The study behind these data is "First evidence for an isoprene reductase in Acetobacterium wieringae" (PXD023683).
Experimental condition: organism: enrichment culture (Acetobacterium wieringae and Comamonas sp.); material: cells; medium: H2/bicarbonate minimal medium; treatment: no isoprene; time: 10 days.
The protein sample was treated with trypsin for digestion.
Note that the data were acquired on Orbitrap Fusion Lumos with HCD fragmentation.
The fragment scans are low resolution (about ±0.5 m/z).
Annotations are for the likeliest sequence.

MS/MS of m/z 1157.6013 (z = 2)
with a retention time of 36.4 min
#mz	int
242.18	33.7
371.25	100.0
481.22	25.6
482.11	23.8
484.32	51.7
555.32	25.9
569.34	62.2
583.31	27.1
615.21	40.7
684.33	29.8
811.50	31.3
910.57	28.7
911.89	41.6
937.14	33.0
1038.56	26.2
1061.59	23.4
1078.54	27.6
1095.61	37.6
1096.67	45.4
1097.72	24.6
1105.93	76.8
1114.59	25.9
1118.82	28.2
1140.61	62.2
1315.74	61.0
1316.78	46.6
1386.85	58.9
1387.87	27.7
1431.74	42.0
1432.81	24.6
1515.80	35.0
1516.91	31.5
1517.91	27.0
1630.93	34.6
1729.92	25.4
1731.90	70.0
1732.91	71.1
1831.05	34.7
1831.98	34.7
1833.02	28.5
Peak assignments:
y5 569.34
y7 +LE 811.50
y8 +V 910.57
y10 +GQ 1095.61
y12 +GY 1315.74
y13 +A 1386.85
y14 +E 1515.80
y15 +D 1630.93
y16 +T 1731.90
y17 +V 1831.05
b2 +LQ 242.18
b3 +E 371.25
b4 +I 484.32
b5 +V 583.31
b6 +T 684.33
y10-NH3 1078.54
a5 555.32
y9 or b10-H2O 1038.56
y12 13C 1316.78
y13 13C 1387.87
y14 13C 1516.91
y16 13C 1732.91
y17 13C 1831.98
Interpretation: LQEIVTDEAGYGQVLETAIHK
Estimated probability: 0.99
Could also be: none close
Mods: none | Formula: C102H164N26O35 | Precursor error: +1.2 ppm | Share of listed intensity explained: 62% | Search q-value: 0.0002 | Observed mass: 2313.188 Da | Stretches of unproven order: L1-Q2, G10-Y11, G12-Q13, L15-E16, T17-K21